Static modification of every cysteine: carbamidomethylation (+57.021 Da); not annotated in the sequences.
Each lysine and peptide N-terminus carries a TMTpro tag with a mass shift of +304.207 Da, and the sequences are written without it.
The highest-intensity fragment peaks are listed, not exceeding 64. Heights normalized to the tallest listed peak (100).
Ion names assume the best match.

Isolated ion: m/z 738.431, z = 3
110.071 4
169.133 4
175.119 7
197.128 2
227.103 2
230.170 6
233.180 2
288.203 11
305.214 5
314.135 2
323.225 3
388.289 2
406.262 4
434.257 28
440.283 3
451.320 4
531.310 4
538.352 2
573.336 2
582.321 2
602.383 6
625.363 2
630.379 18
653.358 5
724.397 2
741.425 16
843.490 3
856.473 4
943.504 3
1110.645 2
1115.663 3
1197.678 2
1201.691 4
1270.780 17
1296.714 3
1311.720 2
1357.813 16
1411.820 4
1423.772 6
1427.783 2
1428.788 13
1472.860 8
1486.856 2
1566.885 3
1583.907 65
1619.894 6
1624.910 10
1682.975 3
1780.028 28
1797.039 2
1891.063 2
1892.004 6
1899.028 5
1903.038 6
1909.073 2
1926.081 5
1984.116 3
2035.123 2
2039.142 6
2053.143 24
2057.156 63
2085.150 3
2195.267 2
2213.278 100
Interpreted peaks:
* 169.133 = internal-PV-CO
* 175.119 = y1
* 197.128 = internal-PV
* 227.103 = internal-PE
* 288.203 = y2
* 305.214 = tag ion
* 314.135 = internal-PES
* 406.262 = a1
* 434.257 = b1
* 531.310 = b2
* 573.336 = y5
* 602.383 = a3
* 630.379 = b3
* 724.397 = y7-NH3
* 741.425 = y7
* 843.490 = internal-PESPK
* 856.473 = b5
* 943.504 = b6
* 1270.780 = y9
* 1357.813 = y10
* 1472.860 = b8
* 1486.856 = y11
* 1566.885 = y12-NH3
* 1583.907 = y12
* 1682.975 = y13
* 1780.028 = y14
* 1797.039 = b12
* 1926.081 = b13
* 2213.278 = p
Peptide: EPVPESPKPAGVEIR (99%)
Modified residues: only the fixed ones
Molecular formula: C87[13C]14H167N21[15N]4O29
Calculated mass: 2212.2713 Da
Explained intensity: 63%
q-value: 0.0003
Residues the ladder does not order: P7-K8, P9-A10, G11-V12

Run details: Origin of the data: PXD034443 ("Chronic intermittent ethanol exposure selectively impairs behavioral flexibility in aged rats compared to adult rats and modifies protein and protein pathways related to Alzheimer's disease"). This one is from Rattus norvegicus. Experimental condition: material: hippocampus; time: young adult (8 weeks old at start); tmt mix: ethanol gavage and water gavage rats; fraction: 20. Enzyme used for proteolysis: trypsin. The mass spectrometer used for acquisition was Q Exactive HF.